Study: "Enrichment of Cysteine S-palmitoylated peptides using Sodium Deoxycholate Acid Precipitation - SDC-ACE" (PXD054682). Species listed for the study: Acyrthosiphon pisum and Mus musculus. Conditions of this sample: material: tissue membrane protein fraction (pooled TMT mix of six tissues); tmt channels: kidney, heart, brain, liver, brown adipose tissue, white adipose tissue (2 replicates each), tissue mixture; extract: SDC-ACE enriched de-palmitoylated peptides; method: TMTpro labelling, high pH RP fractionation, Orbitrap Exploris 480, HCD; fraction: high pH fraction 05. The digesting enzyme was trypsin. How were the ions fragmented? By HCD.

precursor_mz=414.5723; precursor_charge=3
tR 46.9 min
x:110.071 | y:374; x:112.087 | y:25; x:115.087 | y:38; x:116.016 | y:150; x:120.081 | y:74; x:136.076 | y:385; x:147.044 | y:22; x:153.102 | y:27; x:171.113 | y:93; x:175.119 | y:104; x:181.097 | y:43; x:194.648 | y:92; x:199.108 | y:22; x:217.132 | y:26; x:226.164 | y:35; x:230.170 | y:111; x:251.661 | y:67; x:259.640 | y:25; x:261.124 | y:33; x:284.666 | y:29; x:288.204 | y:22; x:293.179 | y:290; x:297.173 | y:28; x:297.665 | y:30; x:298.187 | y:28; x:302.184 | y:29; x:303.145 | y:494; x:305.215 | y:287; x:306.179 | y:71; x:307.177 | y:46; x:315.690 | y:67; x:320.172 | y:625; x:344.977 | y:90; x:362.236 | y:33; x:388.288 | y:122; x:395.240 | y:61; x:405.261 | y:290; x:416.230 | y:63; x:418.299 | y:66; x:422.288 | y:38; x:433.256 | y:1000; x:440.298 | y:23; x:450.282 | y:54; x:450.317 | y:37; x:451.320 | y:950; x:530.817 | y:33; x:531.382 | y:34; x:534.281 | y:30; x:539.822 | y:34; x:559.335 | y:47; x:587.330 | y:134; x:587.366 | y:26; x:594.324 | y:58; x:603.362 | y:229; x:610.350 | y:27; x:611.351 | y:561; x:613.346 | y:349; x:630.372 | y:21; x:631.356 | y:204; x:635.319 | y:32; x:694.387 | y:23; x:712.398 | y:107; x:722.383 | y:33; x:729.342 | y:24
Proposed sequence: YRLPTC[+57.0215]K[+304.2071] 0.98
Mods: carbamidomethylation on C6 and a TMTpro tag on K7
Molecular formula: C49[13C]7H93N13[15N]2O14S
Intensity explained: 71%
Cleavages seen: 6 of 6
Protein: SEC23-interacting protein (Sec23ip, Q6NZC7)
Location: 807-813
Species: Mus musculus
Precursor neutral mass: 1240.695 Da
Assignments: 433.256 -> b3 | 451.320 -> y1 | 320.172 -> b2 | 611.351 -> y2 | 303.145 -> b2-NH3 | 136.076 -> Y immonium | 613.346 -> b5-H2O | 405.261 -> a3 | 305.215 -> cleaved tag | 603.362 -> a5 | 631.356 -> b5 | 712.398 -> y3 | 171.113 -> int. PT-CO | 306.179 -> y2^2 | 416.230 -> b3-NH3 | 594.324 -> y2-NH3 | 307.177 -> b5-H2O^2 | 181.097 -> int. PT-H2O | 226.164 -> y1^2 | 539.822 -> y6^2 | 530.817 -> y6-H2O^2 | 297.665 -> y2-NH3^2 | 217.132 -> b3^2 | 112.087 -> R-NH3 immonium | 694.387 -> y3-H2O | 199.108 -> int. PT